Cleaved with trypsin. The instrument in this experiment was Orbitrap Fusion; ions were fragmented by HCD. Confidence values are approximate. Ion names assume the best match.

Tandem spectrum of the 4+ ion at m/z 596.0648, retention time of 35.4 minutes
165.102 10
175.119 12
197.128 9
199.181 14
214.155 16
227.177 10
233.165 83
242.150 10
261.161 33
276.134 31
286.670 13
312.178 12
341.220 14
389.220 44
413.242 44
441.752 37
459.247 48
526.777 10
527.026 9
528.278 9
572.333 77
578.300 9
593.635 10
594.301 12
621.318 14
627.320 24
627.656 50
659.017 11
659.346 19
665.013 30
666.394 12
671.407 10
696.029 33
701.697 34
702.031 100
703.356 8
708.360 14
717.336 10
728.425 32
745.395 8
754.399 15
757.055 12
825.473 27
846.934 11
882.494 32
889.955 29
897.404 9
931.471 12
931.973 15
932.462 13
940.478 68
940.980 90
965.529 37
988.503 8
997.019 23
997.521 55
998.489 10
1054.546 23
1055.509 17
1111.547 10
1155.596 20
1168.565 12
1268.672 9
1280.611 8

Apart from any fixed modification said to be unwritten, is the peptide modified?
Modifications to report: none.

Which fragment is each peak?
[(175.119, "y1 +R"), (312.178, "y2 +H"), (459.247, "y3 +F"), (572.333, "y4 +L"), (286.670, "y4²⁺"), (671.407, "y5 +V"), (728.425, "y6 +G"), (825.473, "y7 +P"), (413.242, "y7²⁺"), (882.494, "y8 +G"), (441.752, "y8²⁺"), (997.521, "y9 +D"), (1054.546, "y10 +G"), (1155.596, "y11 +T"), (578.300, "y11²⁺"), (1268.672, "y12 +L"), (889.955, "y17²⁺"), (593.635, "y17³⁺"), (940.478, "y18²⁺ +T"), (627.320, "y18³⁺"), (997.019, "y19²⁺ +I"), (665.013, "y19³⁺"), (261.161, "b2 +IF"), (389.220, "b3 +Q"), (931.471, "y18-H2O²⁺"), (931.973, "y18-NH3²⁺"), (988.503, "y19-NH3²⁺"), (233.165, "a2"), (214.155, "internal QI-CO"), (242.150, "internal QI"), (276.134, "internal FQ"), (627.656, "y18³⁺ M+1"), (940.980, "y18²⁺ M+1")]

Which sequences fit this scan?
IFQITSNAHTLTGDGPGVLFHR
Probability: 0.99